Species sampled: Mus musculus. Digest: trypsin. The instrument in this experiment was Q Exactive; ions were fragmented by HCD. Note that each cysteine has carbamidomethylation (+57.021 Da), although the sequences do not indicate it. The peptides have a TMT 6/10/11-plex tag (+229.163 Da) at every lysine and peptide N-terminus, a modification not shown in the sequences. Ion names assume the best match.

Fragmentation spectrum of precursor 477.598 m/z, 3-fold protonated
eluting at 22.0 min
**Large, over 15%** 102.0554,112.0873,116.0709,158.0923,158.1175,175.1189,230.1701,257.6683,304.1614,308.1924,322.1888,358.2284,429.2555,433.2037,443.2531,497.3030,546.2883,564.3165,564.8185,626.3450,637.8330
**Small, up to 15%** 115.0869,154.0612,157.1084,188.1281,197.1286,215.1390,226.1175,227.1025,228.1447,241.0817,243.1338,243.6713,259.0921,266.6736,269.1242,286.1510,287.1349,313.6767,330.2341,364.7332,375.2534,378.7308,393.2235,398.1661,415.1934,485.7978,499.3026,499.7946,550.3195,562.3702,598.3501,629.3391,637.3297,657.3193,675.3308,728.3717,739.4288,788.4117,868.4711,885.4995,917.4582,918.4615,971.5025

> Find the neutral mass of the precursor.
In daltons, 1429.772, from (m/z − 1.00728) × 3.

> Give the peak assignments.
175.1189 -> y1, 304.1614 -> y2, 433.2037 -> y3, 546.2883 -> y4, 675.3308 -> y5, 788.4117 -> y6, 917.4582 -> y7, 358.2284 -> b1, 257.6683 -> b2^2+, 322.1888 -> b3^2+, 378.7308 -> b4^2+, 885.4995 -> b5, 443.2531 -> b5^2+, 499.7946 -> b6^2+, 564.3165 -> b7^2+, 157.1084 -> y1-18, 158.0923 -> y1-17, 286.1510 -> y2-18, 287.1349 -> y2-17, 415.1934 -> y3-18, 657.3193 -> y5-18, 497.3030 -> b2-17, 626.3450 -> b3-17, 313.6767 -> b3-17^2+, 739.4288 -> b4-17, 868.4711 -> b5-17, 330.2341 -> a1, 215.1390 -> int EL-28, 241.0817 -> int EE-18, 243.1338 -> int EL, 259.0921 -> int EE, 102.0554 -> immonium E, 112.0873 -> immonium R-17, 230.1701 -> cleaved tag, 564.8185 -> b7^2+ iso1

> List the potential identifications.
1. QRELEIEER, confident, 99%

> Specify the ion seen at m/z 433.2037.
The ion y3 gives the peak at m/z 433.2037; it corresponds to the last 3 residues (EER), charge 1+.

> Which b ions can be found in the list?
b1, b2, b3, b4, b5, b6 and b7.